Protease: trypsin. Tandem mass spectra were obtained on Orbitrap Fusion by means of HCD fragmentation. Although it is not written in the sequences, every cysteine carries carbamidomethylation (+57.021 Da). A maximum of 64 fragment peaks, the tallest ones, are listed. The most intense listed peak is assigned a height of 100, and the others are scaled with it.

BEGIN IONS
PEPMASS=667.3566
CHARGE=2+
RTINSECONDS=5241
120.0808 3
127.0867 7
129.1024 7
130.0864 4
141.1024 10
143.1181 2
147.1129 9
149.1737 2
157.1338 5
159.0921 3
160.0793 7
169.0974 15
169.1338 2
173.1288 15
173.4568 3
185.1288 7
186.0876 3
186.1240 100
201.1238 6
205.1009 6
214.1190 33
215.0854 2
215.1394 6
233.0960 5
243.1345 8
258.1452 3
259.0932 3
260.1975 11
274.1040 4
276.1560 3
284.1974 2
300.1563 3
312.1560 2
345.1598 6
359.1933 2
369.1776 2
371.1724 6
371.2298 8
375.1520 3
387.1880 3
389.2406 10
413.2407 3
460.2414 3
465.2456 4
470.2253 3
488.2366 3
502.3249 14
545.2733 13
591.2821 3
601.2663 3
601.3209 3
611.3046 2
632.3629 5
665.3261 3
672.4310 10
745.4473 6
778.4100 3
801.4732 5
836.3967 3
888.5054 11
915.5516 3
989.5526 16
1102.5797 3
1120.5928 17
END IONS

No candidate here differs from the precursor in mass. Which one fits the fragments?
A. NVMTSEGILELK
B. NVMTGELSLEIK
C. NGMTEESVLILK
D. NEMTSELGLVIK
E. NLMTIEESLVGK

Answer A: NVMTSEGILELK. Matched b and y ions by option: 11 for A, 9 for B, 2 for C, 2 for D and 2 for E.

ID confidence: confident
Labelled peaks: {"y1": 147.1129, "y2": 260.1975, "y3": 389.2406, "y4": 502.3249, "y6": 672.4310, "y7": 801.4732, "y8": 888.5054, "y9": 989.5526, "y10": 1120.5928, "b2": 214.1190, "b3": 345.1598, "y1-18": 129.1024, "y1-17": 130.0864, "y3-18": 371.2298, "y10-18": 1102.5797, "a2": 186.1240, "internal MT-28": 205.1009, "internal MT-18": 215.0854, "internal LE-28": 215.1394, "internal MT": 233.0960, "internal LE": 243.1345, "internal SEG": 274.1040, "internal GIL": 284.1974, "internal EGI": 300.1563, "internal TSEG": 375.1520, "internal SEGI": 387.1880, "internal EGIL": 413.2407}